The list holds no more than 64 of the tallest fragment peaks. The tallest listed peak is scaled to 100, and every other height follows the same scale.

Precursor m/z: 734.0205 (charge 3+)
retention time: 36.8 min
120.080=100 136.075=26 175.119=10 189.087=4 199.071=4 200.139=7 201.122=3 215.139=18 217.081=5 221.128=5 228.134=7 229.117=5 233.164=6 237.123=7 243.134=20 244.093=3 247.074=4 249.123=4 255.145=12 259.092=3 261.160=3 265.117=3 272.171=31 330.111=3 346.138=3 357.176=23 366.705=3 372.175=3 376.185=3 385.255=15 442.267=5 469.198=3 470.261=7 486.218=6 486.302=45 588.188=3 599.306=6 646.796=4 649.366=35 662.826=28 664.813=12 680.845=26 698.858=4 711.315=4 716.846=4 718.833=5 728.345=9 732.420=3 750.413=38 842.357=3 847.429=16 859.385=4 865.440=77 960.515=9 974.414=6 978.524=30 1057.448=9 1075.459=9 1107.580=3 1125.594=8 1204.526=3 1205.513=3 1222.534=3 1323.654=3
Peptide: LENLEEMDTFLDTYTLPR
ID confidence: near certain
Modifications: none
Molecular formula: C97H150N22O34S
Error: -0.4 ppm
Matched intensity: 91%
Bond coverage: 16 of 17
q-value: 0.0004
Protein match: LINE-1 retrotransposable element ORF2 protein (O00370)
Residues: 423-440
Taxon: Homo sapiens
Residues whose order the peaks leave open: L1-E2
Matched peaks:
ion	m/z
y1	175.119
y2	272.171
y3	385.255
y4	486.302
y5	649.366
y6	750.413
y7	865.440
y8	978.524
y9	1125.594
b2	243.134
b3	357.176
b4	470.261
b5	599.306
b6	728.345
b7	859.385
b8	974.414
b9	1075.459
b10	1222.534
y2-NH3	255.145
y6-H2O++	366.705
y7-H2O	847.429
y8-H2O	960.515
y9-H2O	1107.580
y11-H2O	1323.654
y11-NH3++	662.826
b6-NH3	711.315
b7-NH3	842.357
b9-H2O	1057.448
b10-H2O	1204.526
a2	215.139
a4	442.267
int(DT-CO)	189.087
int(DT-H2O)	199.071
int(NL-CO)	200.139
int(LD-CO)	201.122
int(DT)	217.081
int(TF-CO)	221.128
int(NL)	228.134
int(LD)	229.117
int(FL-CO)	233.164
int(TY-CO)	237.123
int(EN)	244.093
int(MD)	247.074
int(TF)	249.123
int(EE)	259.092
int(FL)	261.160
int(TY)	265.117
int(LEE)	372.175
int(FLD)	376.185
int(ENLE)	486.218
imm. F	120.080
imm. Y	136.075

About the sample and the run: This sample is of Homo sapiens origin. Purified recombinant human LINE-1 ORF2p was cross-linked with the reagent BS3 to obtain distance restraints for structural modelling. Full-length ORF2p was cross-linked at different BS3 amounts or times. Recorded for this sample: material: purified full-length ORF2p protein; treatment: BS3 cross-linker. Digestion of the proteins employed trypsin. Acquisition: HCD on Orbitrap Exploris 480.